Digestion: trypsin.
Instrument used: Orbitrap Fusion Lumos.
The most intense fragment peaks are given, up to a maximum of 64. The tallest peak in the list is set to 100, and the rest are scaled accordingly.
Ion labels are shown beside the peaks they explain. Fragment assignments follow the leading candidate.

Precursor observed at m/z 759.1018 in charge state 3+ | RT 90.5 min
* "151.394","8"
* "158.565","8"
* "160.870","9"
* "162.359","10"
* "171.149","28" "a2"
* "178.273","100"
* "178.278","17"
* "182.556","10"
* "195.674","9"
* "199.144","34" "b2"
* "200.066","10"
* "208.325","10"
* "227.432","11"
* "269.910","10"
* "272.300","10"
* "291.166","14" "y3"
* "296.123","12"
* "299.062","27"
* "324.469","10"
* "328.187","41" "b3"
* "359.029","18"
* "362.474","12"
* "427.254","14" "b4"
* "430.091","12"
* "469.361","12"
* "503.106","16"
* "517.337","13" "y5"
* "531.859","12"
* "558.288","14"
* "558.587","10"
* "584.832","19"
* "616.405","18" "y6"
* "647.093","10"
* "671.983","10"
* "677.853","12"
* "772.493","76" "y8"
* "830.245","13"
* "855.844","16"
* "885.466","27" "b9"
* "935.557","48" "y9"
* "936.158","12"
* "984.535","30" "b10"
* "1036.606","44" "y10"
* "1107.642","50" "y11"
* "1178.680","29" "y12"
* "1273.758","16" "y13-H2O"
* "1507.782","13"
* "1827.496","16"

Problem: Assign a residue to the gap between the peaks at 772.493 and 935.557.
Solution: The gap amounts to 163.064; the matching residue is tyrosine (Y) at residue mass 163.063.

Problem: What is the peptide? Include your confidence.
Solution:
* VVEVTTAANVLAATYGVVLLSGK, probability 99%

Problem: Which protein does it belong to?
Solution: Galactokinase (GAL1, P04385), residues 278 to 300.

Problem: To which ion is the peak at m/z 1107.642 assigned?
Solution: m/z 1107.642 is y11: the last 11 residues (ATYGVVLLSGK), charge 1+.

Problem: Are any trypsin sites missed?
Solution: No missed sites.